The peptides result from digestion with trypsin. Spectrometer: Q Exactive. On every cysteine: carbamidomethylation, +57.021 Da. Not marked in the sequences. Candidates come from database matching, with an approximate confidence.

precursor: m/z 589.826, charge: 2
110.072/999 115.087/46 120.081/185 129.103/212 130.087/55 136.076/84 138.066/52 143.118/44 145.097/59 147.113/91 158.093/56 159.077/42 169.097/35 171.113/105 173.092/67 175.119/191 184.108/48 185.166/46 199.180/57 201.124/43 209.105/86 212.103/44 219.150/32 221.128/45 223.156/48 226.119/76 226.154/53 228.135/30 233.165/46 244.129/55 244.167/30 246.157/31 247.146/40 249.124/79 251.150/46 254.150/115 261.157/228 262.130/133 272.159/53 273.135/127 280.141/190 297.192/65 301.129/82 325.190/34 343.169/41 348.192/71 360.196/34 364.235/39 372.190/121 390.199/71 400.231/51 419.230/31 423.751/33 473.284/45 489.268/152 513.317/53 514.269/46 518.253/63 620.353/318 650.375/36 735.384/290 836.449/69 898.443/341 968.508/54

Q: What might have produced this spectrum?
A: LGTATFVVENK
Assignment confidence: confident, 99%
Also possible: nothing close

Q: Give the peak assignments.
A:
147.113	y1
261.157	y2
390.199	y3
489.268	y4
836.449	y7
171.113	b2
272.159	b3
129.103	y1-H2O
130.087	y1-NH3
244.129	y2-NH3
372.190	y3-H2O
254.150	b3-H2O
325.190	b4-H2O
143.118	a2
244.167	a3
348.192	internal-TFV
419.230	internal-ATFV
120.081	immonium F

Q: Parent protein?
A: DNA-directed RNA polymerase subunit (NCU01638, F5HFM2), residues 1537 to 1547.

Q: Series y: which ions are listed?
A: y1, y2, y3, y4 and y7.